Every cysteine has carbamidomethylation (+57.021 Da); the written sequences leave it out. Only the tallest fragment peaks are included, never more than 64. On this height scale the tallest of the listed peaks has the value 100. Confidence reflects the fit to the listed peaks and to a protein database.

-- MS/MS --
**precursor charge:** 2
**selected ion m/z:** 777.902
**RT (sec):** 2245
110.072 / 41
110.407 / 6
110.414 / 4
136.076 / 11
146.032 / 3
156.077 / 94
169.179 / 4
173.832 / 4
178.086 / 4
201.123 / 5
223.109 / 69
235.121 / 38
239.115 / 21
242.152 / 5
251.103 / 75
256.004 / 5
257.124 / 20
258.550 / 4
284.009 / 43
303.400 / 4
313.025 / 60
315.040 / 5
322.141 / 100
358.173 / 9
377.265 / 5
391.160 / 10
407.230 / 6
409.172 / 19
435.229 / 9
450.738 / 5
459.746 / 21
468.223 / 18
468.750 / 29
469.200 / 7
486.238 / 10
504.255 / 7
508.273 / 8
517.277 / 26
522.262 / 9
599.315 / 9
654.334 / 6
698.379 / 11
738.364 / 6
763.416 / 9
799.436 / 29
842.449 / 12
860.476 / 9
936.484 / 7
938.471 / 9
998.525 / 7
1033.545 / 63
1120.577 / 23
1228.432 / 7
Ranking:
  SYALSPHTVIQTTH, almost certain
PTMs: none; Monoisotopic mass: 1553.7838 Da; Taxon: Homo sapiens; Order taken from the database: S1-Y2
Identified fragments:
156.077,y1
257.124,y2
358.173,y3
486.238,y4
599.315,y5
698.379,y6
799.436,y7
936.484,y8
468.750,y8^2
1033.545,y9
517.277,y9^2
1120.577,y10
251.103,b2
322.141,b3
435.229,b4
522.262,b5
239.115,y2-H2O
468.223,y4-H2O
469.200,y4-NH3
459.746,y8-H2O^2
508.273,y9-H2O^2
738.364,b7-H2O
938.471,b9-H2O
223.109,a2
407.230,a4
201.123,int(LS)
235.121,int(PH)
242.152,int(IQ)
110.072,imm. H
136.076,imm. Y

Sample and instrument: The sample was obtained from Homo sapiens. Fragmentation was done with HCD.